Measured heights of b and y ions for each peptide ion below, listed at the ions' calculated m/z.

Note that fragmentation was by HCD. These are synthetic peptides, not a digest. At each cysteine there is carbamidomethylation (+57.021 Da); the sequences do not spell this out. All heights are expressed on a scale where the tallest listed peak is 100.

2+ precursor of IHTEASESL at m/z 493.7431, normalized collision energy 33
110.071 11 imm(H)
132.102 89 y1
219.134 100 y2
251.150 67 b2
320.158 2 b6^2
352.198 24 b3
428.196 5 b8^2
481.241 20 b4
552.278 37 b5
639.310 21 b6
768.352 23 b7
855.384 12 b8

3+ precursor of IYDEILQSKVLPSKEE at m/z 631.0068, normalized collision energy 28
148.060 49 y1
277.103 2 y2
277.155 27 b2
295.145 7 y5^2
392.182 9 b3
405.198 9 y3
492.230 4 y4
508.785 4 y9^2
521.224 11 b4
572.814 4 y10^2
589.283 76 y5
595.327 4 b10^2
629.356 40 y11^2
634.308 7 b5
685.898 16 y12^2
702.367 20 y6
750.419 16 y13^2
801.435 7 y7
807.933 100 y14^2
872.480 4 b15^2
889.465 60 y15^2
929.530 7 y8
1016.562 11 y9
1090.578 2 b9
1144.621 7 y10
1189.646 13 b10
1257.705 7 y11

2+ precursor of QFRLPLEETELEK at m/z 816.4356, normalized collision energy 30
147.113 77 y1
276.155 62 y2
389.239 48 y3
432.235 13 b3
507.274 13 b8^2
545.319 9 b4
557.798 14 b9^2
619.330 31 y5
622.320 40 b10^2
678.872 13 y11^2
743.383 11 b12^2
748.372 14 y6
755.456 14 b6
884.499 48 b7
1013.541 50 b8
1087.552 17 y9
1114.589 11 b9
1243.632 100 b10
1356.737 53 y11
1485.758 42 b12

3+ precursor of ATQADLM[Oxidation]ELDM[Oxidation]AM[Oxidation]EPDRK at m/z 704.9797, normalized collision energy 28
147.113 2 y1
173.092 21 b2
301.151 13 b3
303.214 25 y2
372.188 9 b4
515.294 28 y4
562.739 11 y9^2
619.281 11 y10^2
644.336 13 y5
683.802 26 y11^2
757.320 34 y12^2
791.372 9 y6
813.862 36 y13^2
862.409 14 y7
871.376 57 y14^2
906.894 100 y15^2
970.924 40 y16^2
989.461 3 b9
1009.444 9 y8
1124.471 13 y9
1237.555 4 y10
1366.598 7 y11

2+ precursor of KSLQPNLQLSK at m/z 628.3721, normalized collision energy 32
147.113 16 y1
216.134 13 b2
234.145 32 y2
329.218 7 b3
334.690 2 b6^2
347.229 14 y3
391.232 5 b7^2
400.237 3 y7^2
455.261 5 b8^2
457.277 14 b4
475.287 9 y4
511.803 1 b9^2
588.372 5 y5
668.373 5 b6
702.414 4 y6
781.457 15 b7
799.467 100 y7
909.515 22 b8
927.526 8 y8
1022.599 11 b9
1040.610 16 y9
1109.631 8 b10
1127.642 30 y10

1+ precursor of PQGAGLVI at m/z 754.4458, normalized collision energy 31
226.119 66 b2
283.140 60 b3
354.177 67 b4
411.199 23 b5
524.283 100 b6
623.351 58 b7

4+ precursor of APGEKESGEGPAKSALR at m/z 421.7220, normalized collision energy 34
169.097 13 b2
175.119 72 y1
226.119 11 b3
288.203 13 y2
359.240 20 y3
371.732 24 y7^2
400.243 49 y8^2
443.909 9 y13^3
446.272 100 y4
464.764 8 y9^2
493.275 15 y10^2
505.930 29 y15^3
536.791 36 y11^2
538.281 18 y16^3
574.367 24 y5
601.312 21 y12^2
645.404 28 y6
665.360 14 y13^2
742.457 7 y7
799.478 13 y8
942.416 6 b10
1072.575 8 y11

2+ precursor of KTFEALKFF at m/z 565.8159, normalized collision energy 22
166.086 23 y1
230.150 21 b2
313.155 98 y2
377.218 4 b3
441.250 24 y3
483.276 87 b8^2
506.261 13 b4
554.334 11 y4
577.298 12 b5
625.371 19 y5
690.382 42 b6
754.413 13 y6
818.477 100 b7
901.482 48 y7
965.545 8 b8
1002.529 75 y8

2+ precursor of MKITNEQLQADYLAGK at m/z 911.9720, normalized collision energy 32
147.113 24 y1
204.134 79 y2
260.143 80 b2
275.171 100 y3
373.227 72 b3
388.255 36 y4
474.274 16 b4
479.755 2 b8^2
543.784 3 b9^2
551.319 50 y5
579.303 3 b10^2
588.317 6 b5
636.816 10 b11^2
666.346 28 y6
717.360 13 b6
718.348 5 b12^2
737.383 42 y7
782.404 2 y14^2
810.409 4 b14^2
845.419 14 b7
846.452 12 y15^2
865.441 31 y8
958.503 12 b8
978.525 36 y9
1086.561 7 b9
1106.584 20 y10
1157.598 4 b10
1235.627 15 y11
1272.625 20 b11
1349.670 19 y12
1435.689 9 b12
1450.717 38 y13
1548.773 4 b13
1563.801 15 y14
1619.810 2 b14
1691.896 2 y15